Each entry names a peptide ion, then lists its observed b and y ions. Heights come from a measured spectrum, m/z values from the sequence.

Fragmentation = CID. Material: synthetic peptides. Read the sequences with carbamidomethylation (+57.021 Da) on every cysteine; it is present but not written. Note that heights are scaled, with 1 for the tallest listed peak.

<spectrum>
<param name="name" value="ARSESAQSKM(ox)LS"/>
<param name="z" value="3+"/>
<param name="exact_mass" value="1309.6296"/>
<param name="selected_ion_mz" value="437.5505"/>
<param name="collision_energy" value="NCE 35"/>
<mz>219.134 291.152 301.648 315.178 355.181 366.169 390.700 409.194 444.220 473.241 494.264 531.252 542.253 546.759 581.296 602.289 603.301 709.355 730.348</mz>
<ab>0.07 0.10 0.30 0.07 0.60 0.80 0.20 0.20 0.03 0.03 0.20 0.07 0.03 0.27 0.63 0.50 1.00 0.13 0.03</ab>
<ion>"y(2)" "y(5) 2+" "b(6) 2+" "b(3)" "y(6) 2+" "y(3)" "y(7) 2+" "b(8) 2+" "b(4)" "b(9) 2+" "y(4)" "b(5)" "y(10) 2+" "b(10) 2+" "y(5)" "b(6)" "b(11) 2+" "y(6)" "b(7)"</ion>
</spectrum>

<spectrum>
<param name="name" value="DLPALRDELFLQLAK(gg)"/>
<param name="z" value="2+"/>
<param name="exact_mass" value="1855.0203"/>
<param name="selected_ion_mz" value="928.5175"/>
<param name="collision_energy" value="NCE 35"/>
<mz>261.156 326.171 332.193 397.208 445.277 473.790 510.292 512.277 538.311 573.336 585.811 642.353 666.393 686.420 706.383 730.417 762.925 781.420 798.443 814.462 833.488 871.004 910.463 946.572 1023.547 1075.615 1170.615 1190.642 1283.699 1346.743 1411.758 1459.827 1524.842 1530.864 1595.879 1627.917</mz>
<ab>0.10 0.01 0.48 0.02 0.42 0.02 0.02 0.01 0.05 0.27 0.05 0.09 0.12 0.46 0.21 0.05 0.21 0.12 0.14 0.91 0.42 1.00 0.29 0.10 0.58 0.06 0.72 0.05 0.85 0.06 0.65 0.03 0.70 0.01 0.71 0.01</ab>
<ion>"y(1)" "b(3)" "y(2)" "b(4)" "y(3)" "y(7) 2+" "b(5)" "b(9) 2+" "y(8) 2+" "y(4)" "b(10) 2+" "b(11) 2+" "b(6)" "y(5)" "b(12) 2+" "y(11) 2+" "b(13) 2+" "b(7)" "b(14) 2+" "y(13) 2+" "y(6)" "y(14) 2+" "b(8)" "y(7)" "b(9)" "y(8)" "b(10)" "y(9)" "b(11)" "y(10)" "b(12)" "y(11)" "b(13)" "y(12)" "b(14)" "y(13)"</ion>
</spectrum>

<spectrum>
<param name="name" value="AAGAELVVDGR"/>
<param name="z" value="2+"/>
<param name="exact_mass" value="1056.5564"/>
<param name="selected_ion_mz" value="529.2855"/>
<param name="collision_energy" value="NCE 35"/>
<mz>175.119 200.103 232.140 271.140 329.698 347.167 394.219 400.183 429.738 446.236 458.248 493.767 513.267 545.304 612.335 658.388 711.404 787.431 826.430 858.468 883.452 915.489</mz>
<ab>0.01 0.07 0.26 0.12 0.01 0.44 0.02 0.23 0.03 1.00 0.12 0.06 0.47 0.93 0.71 0.72 0.33 0.54 0.17 0.08 0.01 0.30</ab>
<ion>"y(1)" "b(3)" "y(2)" "b(4)" "y(6) 2+" "y(3)" "y(7) 2+" "b(5)" "y(8) 2+" "y(4)" "y(9) 2+" "y(10) 2+" "b(6)" "y(5)" "b(7)" "y(6)" "b(8)" "y(7)" "b(9)" "y(8)" "b(10)" "y(9)"</ion>
</spectrum>

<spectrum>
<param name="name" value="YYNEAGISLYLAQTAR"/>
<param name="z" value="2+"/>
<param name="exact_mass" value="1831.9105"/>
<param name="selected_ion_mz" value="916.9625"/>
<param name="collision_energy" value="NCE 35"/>
<mz>327.134 347.204 441.177 475.262 546.299 570.219 596.838 632.356 641.257 659.383 698.278 753.899 811.362 822.447 835.431 898.394 935.531 1011.478 1022.563 1135.647 1174.542 1192.668 1263.706 1287.626 1358.663 1392.748 1486.721 1506.791 1587.769 1658.806</mz>
<ab>0.01 0.05 0.04 0.14 0.27 0.07 0.04 0.02 0.13 0.31 0.05 0.10 0.16 0.61 0.03 0.18 0.50 0.17 1.00 0.19 0.14 0.64 0.28 0.11 0.09 0.06 0.06 0.03 0.02 0.02</ab>
<ion>"b(2)" "y(3)" "b(3)" "y(4)" "y(5)" "b(4)" "y(11) 2+" "y(12) 2+" "b(5)" "y(6)" "b(6)" "y(14) 2+" "b(7)" "y(7)" "y(15) 2+" "b(8)" "y(8)" "b(9)" "y(9)" "y(10)" "b(10)" "y(11)" "y(12)" "b(11)" "b(12)" "y(13)" "b(13)" "y(14)" "b(14)" "b(15)"</ion>
</spectrum>

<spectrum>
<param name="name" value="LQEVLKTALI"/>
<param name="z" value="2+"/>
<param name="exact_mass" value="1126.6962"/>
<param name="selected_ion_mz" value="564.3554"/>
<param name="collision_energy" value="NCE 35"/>
<mz>242.150 245.186 316.223 356.224 371.193 417.271 442.266 470.261 498.808 507.813 545.366 583.345 658.450 711.440 757.518 812.488 883.525 886.561 996.609 1014.619</mz>
<ab>0.49 0.12 0.03 0.01 0.19 0.06 0.11 0.23 0.57 0.29 0.28 0.29 0.32 0.06 0.27 0.04 0.28 1.00 0.42 0.01</ab>
<ion>"b(2)" "y(2)" "y(3)" "b(6) 2+" "b(3)" "y(4)" "b(8) 2+" "b(4)" "b(9) 2+" "y(9) 2+" "y(5)" "b(5)" "y(6)" "b(6)" "y(7)" "b(7)" "b(8)" "y(8)" "b(9)" "y(9)"</ion>
</spectrum>

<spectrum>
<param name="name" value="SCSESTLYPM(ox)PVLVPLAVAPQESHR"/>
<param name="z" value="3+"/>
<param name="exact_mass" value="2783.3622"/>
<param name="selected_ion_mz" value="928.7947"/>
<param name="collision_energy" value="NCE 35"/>
<mz>377.186 464.145 497.757 551.177 554.299 602.825 652.224 656.311 708.902 753.364 765.308 806.962 824.401 880.480 923.469 994.506 1010.538 1067.080 1107.591 1117.604 1161.120 1172.460 1204.643 1225.641 1269.513 1303.712 1305.633 1416.796 1481.665 1580.734 1612.917</mz>
<ab>0.01 0.02 0.02 0.01 0.04 0.12 0.05 0.02 0.01 0.11 0.07 0.14 0.09 0.04 0.01 0.03 1.00 0.14 0.01 0.08 0.05 0.01 0.43 0.03 0.07 0.06 0.02 0.03 0.01 0.03 0.04</ab>
<ion>"y(6) 2+" "b(4)" "y(9) 2+" "b(5)" "y(10) 2+" "y(11) 2+" "b(6)" "y(5)" "y(13) 2+" "y(6)" "b(7)" "y(15) 2+" "y(7)" "y(16) 2+" "y(8)" "y(9)" "y(18) 2+" "y(19) 2+" "y(10)" "y(20) 2+" "y(21) 2+" "b(10)" "y(11)" "y(22) 2+" "b(11)" "y(12)" "b(24) 2+" "y(13)" "b(13)" "b(14)" "y(15)"</ion>
</spectrum>

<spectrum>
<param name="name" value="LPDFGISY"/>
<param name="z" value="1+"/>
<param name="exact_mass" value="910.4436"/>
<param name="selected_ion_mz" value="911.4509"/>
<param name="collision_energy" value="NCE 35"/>
<mz>326.171 382.197 439.219 473.239 530.261 586.287 643.345 701.314 730.377 798.367</mz>
<ab>0.07 0.02 0.02 0.13 0.61 0.09 1.00 0.01 0.48 0.24</ab>
<ion>"b(3)" "y(3)" "y(4)" "b(4)" "b(5)" "y(5)" "b(6)" "y(6)" "b(7)" "y(7)"</ion>
</spectrum>

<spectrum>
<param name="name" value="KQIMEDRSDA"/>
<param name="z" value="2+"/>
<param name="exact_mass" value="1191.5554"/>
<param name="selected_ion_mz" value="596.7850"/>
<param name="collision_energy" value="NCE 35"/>
<mz>205.082 257.161 370.245 412.166 448.215 451.232 468.708 501.285 532.737 552.261 563.242 630.328 692.285 745.355 823.325 936.409 1064.468</mz>
<ab>0.05 0.05 0.10 0.14 0.36 0.05 0.03 0.28 0.05 0.90 0.26 0.10 0.36 0.16 0.74 1.00 0.90</ab>
<ion>"y(2)" "b(2)" "b(3)" "y(7) 2+" "y(4)" "b(7) 2+" "y(8) 2+" "b(4)" "y(9) 2+" "b(9) 2+" "y(5)" "b(5)" "y(6)" "b(6)" "y(7)" "y(8)" "y(9)"</ion>
</spectrum>

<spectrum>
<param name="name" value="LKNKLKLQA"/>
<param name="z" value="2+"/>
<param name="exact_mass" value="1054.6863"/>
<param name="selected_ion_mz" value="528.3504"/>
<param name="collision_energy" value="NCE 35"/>
<mz>218.114 242.186 242.666 331.198 356.229 363.255 407.761 419.797 459.293 471.808 484.324 572.377 597.408 700.472 725.503 814.515 838.587</mz>
<ab>0.06 0.30 0.06 0.07 0.12 0.02 0.15 0.04 0.17 0.33 1.00 0.25 0.15 0.20 0.25 0.70 0.15</ab>
<ion>"y(2)" "b(2)" "b(4) 2+" "y(3)" "b(3)" "b(6) 2+" "y(7) 2+" "b(7) 2+" "y(4)" "y(8) 2+" "b(4)" "y(5)" "b(5)" "y(6)" "b(6)" "y(7)" "b(7)"</ion>
</spectrum>

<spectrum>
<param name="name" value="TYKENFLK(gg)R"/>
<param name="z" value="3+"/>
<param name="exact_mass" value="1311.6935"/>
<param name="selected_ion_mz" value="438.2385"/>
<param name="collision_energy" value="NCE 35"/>
<mz>209.132 265.118 339.208 393.213 417.257 448.729 460.751 522.256 524.799 530.341 569.798 606.330 636.299 677.409 783.367 920.495</mz>
<ab>0.01 0.05 0.05 0.10 0.77 0.08 0.01 0.02 1.00 0.37 0.02 0.33 0.07 0.02 0.18 0.01</ab>
<ion>"y(2) 2+" "b(2)" "y(4) 2+" "b(3)" "y(2)" "b(7) 2+" "y(6) 2+" "b(4)" "y(7) 2+" "y(3)" "b(8) 2+" "y(8) 2+" "b(5)" "y(4)" "b(6)" "y(6)"</ion>
</spectrum>

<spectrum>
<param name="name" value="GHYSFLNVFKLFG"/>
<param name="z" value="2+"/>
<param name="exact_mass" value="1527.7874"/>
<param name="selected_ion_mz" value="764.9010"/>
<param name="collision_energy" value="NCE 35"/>
<mz>336.192 445.183 459.727 464.287 469.279 533.261 542.813 592.251 597.309 611.355 653.851 667.861 705.336 710.424 727.385 736.390 819.378 824.466 918.447 937.551 1065.515 1084.619 1193.610 1306.694</mz>
<ab>0.03 0.05 0.01 0.06 0.01 0.04 0.01 0.09 0.15 0.12 0.91 0.02 0.16 0.04 1.00 0.28 0.07 0.07 0.21 0.06 0.24 0.07 0.11 0.07</ab>
<ion>"y(3)" "b(4)" "b(8) 2+" "y(4)" "y(8) 2+" "b(9) 2+" "y(9) 2+" "b(5)" "b(10) 2+" "y(5)" "b(11) 2+" "y(11) 2+" "b(6)" "y(6)" "b(12) 2+" "y(12) 2+" "b(7)" "y(7)" "b(8)" "y(8)" "b(9)" "y(9)" "b(10)" "b(11)"</ion>
</spectrum>

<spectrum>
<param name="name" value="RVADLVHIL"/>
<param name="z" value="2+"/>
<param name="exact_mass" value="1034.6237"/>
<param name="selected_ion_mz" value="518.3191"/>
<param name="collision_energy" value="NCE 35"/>
<mz>245.186 382.245 396.230 442.241 452.772 555.325 594.397 654.393 791.452</mz>
<ab>0.02 0.10 1.00 0.09 0.52 0.01 0.05 0.19 0.10</ab>
<ion>"y(2)" "y(3)" "b(7) 2+" "b(4)" "b(8) 2+" "b(5)" "y(5)" "b(6)" "b(7)"</ion>
</spectrum>

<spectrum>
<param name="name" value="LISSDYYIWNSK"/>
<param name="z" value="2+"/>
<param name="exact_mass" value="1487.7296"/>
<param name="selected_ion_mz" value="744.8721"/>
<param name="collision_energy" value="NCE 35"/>
<mz>227.175 234.145 314.207 348.188 516.266 534.267 631.788 647.351 679.330 688.330 810.414 842.393 955.477 973.478 1088.505 1141.556 1175.537 1255.599 1262.569 1342.631</mz>
<ab>0.07 0.03 0.05 0.16 0.11 0.55 0.05 0.29 0.12 0.05 0.34 0.16 0.24 0.28 0.12 0.12 0.15 0.05 1.00 0.02</ab>
<ion>"b(2)" "y(2)" "b(3)" "y(3)" "b(5)" "y(4)" "y(10) 2+" "y(5)" "b(6)" "y(11) 2+" "y(6)" "b(7)" "b(8)" "y(7)" "y(8)" "b(9)" "y(9)" "b(10)" "y(10)" "b(11)"</ion>
</spectrum>